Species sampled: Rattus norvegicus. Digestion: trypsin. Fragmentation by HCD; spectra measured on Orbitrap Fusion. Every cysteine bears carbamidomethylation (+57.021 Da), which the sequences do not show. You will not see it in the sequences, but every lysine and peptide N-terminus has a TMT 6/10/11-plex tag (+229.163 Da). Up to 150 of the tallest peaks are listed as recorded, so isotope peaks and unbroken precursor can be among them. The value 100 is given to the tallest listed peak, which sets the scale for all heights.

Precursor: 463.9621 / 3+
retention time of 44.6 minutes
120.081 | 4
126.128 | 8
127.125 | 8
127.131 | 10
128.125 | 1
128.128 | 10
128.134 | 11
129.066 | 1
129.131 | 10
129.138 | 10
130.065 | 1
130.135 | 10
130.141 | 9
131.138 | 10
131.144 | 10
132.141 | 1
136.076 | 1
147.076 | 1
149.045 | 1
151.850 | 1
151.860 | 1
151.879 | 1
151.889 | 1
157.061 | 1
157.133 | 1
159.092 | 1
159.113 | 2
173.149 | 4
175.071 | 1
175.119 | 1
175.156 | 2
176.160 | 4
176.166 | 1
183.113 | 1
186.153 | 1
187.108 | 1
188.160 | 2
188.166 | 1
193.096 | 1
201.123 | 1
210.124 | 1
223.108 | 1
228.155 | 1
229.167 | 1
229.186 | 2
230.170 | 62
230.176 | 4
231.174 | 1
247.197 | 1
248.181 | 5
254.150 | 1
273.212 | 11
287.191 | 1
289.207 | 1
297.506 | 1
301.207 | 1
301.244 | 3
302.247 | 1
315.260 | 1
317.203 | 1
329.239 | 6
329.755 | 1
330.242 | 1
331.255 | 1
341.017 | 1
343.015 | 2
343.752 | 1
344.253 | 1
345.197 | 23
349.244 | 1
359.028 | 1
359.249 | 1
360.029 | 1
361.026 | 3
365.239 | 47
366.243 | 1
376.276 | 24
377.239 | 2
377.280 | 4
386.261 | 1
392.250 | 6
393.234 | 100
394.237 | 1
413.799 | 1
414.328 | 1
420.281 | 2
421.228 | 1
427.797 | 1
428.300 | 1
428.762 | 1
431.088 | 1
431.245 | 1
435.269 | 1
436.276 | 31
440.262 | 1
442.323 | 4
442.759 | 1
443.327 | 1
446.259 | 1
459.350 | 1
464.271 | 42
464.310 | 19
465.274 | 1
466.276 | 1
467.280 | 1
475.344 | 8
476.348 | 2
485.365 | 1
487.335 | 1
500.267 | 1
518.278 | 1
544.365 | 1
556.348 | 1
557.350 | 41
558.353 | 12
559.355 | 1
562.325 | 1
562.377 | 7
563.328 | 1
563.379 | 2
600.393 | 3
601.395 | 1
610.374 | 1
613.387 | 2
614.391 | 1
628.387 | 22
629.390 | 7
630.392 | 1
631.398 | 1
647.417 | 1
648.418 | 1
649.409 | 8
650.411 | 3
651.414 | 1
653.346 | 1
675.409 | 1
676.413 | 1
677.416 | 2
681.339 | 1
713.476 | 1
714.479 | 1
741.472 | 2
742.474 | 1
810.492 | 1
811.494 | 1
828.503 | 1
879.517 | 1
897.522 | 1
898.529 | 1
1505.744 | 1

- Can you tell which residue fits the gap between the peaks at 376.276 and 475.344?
  The gap comes to 99.068. The residue that fits is valine (V), residue mass 99.068.

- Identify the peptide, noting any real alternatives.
  VLDALSSVK, firm

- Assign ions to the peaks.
  376.28 [y1+], 475.34 [y2+], 562.38 [y3+], 649.41 [y4+], 329.24 [b1+], 442.32 [b2+], 557.35 [b3+], 628.39 [b4+], 741.47 [b5+], 828.50 [b6+], 359.25 [y1-NH3+], 544.37 [y3-H2O+], 631.40 [y4-H2O+], 610.37 [b4-H2O+], 810.49 [b6-H2O+], 897.52 [b7-H2O+], 301.24 [a1+], 414.33 [a2+], 600.39 [a4+], 713.48 [a5+], 230.17 [intact tag], 126.13 [tag reporter], 127.13 [tag reporter], 127.13 [tag reporter], 128.13 [tag reporter], 128.13 [tag reporter], 128.13 [tag reporter], 129.13 [tag reporter], 129.14 [tag reporter], 130.14 [tag reporter], 130.14 [tag reporter], 131.14 [tag reporter], 131.14 [tag reporter], 132.14 [tag reporter isotope], 231.17 [intact tag isotope], 302.25 [a1+ isotope], 330.24 [b1+ isotope], 377.28 [y1+ isotope], 443.33 [b2+ isotope], 476.35 [y2+ isotope], 558.35 [b3+ isotope], 559.36 [b3+ 2nd isotope], 563.38 [y3+ isotope], 601.40 [a4+ isotope], 629.39 [b4+ isotope], 630.39 [b4+ 2nd isotope], 650.41 [y4+ isotope], 651.41 [y4+ 2nd isotope], 714.48 [a5+ isotope], 742.47 [b5+ isotope], 811.49 [b6-H2O+ isotope], 898.53 [b7-H2O+ isotope]

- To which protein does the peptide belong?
  Carbonic anhydrase 1 (Ca1, B0BNN3), residues 161 to 169.

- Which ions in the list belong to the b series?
  b1, b2, b3, b4, b5 and b6.

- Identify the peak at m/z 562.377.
  m/z 562.377 is labelled y3+, which refers to the last 3 residues (SVK), charge 1+.